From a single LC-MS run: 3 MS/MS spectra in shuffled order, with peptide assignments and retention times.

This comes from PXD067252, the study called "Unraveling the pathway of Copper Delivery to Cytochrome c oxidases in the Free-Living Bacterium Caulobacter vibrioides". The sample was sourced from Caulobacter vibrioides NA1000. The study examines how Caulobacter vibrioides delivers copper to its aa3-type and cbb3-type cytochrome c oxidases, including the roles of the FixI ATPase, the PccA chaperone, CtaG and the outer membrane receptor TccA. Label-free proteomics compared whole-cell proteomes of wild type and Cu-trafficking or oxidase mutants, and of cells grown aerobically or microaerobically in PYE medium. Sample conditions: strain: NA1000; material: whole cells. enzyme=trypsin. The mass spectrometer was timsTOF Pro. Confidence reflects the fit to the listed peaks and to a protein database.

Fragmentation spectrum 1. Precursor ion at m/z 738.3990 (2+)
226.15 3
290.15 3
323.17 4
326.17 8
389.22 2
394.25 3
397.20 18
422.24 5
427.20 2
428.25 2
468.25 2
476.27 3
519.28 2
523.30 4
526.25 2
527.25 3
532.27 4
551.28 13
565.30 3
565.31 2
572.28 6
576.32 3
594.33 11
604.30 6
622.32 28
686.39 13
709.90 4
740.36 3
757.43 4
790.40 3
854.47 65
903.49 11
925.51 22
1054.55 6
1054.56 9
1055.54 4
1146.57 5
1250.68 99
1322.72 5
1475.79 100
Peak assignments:
- 290.15: y2
- 389.22: y3
- 686.39: y6
- 757.43: y7
- 854.47: y8
- 925.51: y9
- 1054.55: y10
- 1250.68: y12
- 709.90: y14(2+)
- 323.17: b4
- 422.24: b5
- 551.28: b6
- 622.32: b7
- 790.40: b9
- 604.30: b7-H2O
- 394.25: a5
- 594.33: a7
- 1475.79: parent
- 326.17: PVE internal
- 565.30: PAPVEA internal
Top candidate: GPAPVEAPAPSIVDR (prob. 99%)
Retention time: 32.3 min

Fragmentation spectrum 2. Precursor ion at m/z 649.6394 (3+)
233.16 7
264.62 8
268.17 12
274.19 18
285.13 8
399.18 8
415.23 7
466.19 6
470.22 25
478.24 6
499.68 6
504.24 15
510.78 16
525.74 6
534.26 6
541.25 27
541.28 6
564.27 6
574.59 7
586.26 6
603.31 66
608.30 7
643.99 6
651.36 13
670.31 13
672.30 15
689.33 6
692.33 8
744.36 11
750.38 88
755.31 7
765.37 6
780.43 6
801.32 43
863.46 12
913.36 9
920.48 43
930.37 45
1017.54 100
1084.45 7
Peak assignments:
- 274.19: y2
- 504.24: y4
- 603.31: y5
- 750.38: y6
- 863.46: y7
- 920.48: y8
- 1017.54: y9
- 399.18: b4
- 470.22: b5
- 541.25: b6
- 672.30: b7
- 801.32: b8
- 930.37: b9
- 1084.45: b11
- 268.17: PGL internal
- 415.23: PGLF internal
Top candidate: GGHFAAMEEPGLFVDDVR (prob. 99%)
Retention time: 38.4 min

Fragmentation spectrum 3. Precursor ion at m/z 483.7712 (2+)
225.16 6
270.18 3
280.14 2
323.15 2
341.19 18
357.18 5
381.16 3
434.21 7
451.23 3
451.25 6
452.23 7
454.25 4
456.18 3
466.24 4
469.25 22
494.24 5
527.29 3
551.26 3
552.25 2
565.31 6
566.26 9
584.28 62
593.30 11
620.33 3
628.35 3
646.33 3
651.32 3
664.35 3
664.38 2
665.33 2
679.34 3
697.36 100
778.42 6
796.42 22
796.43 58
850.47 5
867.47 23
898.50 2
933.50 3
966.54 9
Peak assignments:
- 341.19: y3
- 469.25: y4
- 584.28: y5
- 697.36: y6
- 796.43: y7
- 867.47: y8
- 270.18: b3
- 452.23: y4-NH3
- 778.42: y7-H2O
- 966.54: parent
- 323.15: QHG internal
- 357.18: IDQ internal
- 494.24: IDQH internal
Top candidate: VAVIDQHGK (prob. 99%)
Retention time: 15.6 min